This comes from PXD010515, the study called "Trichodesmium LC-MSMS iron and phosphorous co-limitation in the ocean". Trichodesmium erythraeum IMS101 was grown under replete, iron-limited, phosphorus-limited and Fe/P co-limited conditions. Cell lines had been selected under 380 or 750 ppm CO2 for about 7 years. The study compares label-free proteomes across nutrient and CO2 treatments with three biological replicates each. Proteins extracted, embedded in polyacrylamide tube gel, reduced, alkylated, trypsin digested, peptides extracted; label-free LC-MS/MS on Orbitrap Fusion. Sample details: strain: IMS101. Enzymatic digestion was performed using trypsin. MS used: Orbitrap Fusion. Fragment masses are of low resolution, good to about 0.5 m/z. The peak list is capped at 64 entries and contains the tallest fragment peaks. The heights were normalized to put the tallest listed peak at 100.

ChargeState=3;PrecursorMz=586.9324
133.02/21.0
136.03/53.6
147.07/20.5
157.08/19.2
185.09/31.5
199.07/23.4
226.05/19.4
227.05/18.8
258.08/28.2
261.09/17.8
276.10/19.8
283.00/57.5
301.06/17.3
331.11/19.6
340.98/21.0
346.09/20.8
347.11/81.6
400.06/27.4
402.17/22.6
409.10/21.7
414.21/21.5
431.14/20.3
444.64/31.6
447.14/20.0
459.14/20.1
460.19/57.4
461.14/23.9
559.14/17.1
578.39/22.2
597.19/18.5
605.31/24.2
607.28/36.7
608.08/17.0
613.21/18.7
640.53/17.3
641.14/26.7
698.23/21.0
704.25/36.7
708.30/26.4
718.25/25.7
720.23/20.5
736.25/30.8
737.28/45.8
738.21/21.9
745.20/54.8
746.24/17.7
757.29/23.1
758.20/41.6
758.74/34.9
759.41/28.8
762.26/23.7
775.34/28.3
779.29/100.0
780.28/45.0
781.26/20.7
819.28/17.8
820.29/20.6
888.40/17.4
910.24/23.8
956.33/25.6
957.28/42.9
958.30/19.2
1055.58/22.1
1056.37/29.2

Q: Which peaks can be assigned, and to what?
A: {"y1 +K": 147.07, "y2 +E": 276.10, "y3 +A": 347.11, "y4 +L": 460.19, "y5 +F": 607.28, "y6 +E": 736.25, "y12²⁺": 758.20, "b3 +DQS": 331.11, "b6 +REE": 745.20, "y2-H2O": 258.08, "b2-H2O": 226.05, "b10-H2O²⁺": 641.14, "a4": 459.14, "imm(Y)": 136.03, "y4 M+1": 461.14, "y5 M+1": 608.08, "b6 M+1": 746.24}

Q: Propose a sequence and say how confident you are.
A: DQSREEYDEFLAEK - 0.99